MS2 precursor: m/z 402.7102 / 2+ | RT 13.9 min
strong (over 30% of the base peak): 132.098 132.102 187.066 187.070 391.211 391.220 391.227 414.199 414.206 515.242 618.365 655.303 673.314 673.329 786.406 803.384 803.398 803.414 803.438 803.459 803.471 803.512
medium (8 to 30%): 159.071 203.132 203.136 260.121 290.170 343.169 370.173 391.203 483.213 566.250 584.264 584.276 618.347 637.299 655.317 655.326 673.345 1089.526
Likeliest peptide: GEVGATSAL
Confidence in the match: 99%
PTMs: none | Elemental formula: C33H57N9O14 | Calculated mass: 803.4025 Da | Error: +4.2 ppm | Bonds covered: 6 of 8 | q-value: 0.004 | Source protein: Large ribosomal subunit protein uL11 (RPL12, P30050) | Location: 20-28 | Taxon: Homo sapiens | Neutral mass: 803.406 Da
Ions assigned:
414.199 b5+
673.314 b8+
132.102 y1+
655.303 b8-H2O+
515.242 b6+
391.220 y4+
187.070 b2+
343.169 b4+
290.170 y3+
584.264 b7-H2O+
618.347 y7+
203.136 y2+
260.121 internal ATS

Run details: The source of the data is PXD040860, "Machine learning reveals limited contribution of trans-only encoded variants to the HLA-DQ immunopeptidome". Biological source: Homo sapiens. Recorded for this sample: run type: fraction series; strain: IHW09075; material: HLA-homozygous B lymphoblastoid cells; medium: RPMI with 15% fetal bovine serum and sodium pyruvate; extract: HLA-DQ-bound peptides (SPVL3 antibody affinity eluate); fraction: RP-HPLC fraction 17. These peptides were analyzed without prior protease digestion. The mass spectrometer was TripleTOF 5600.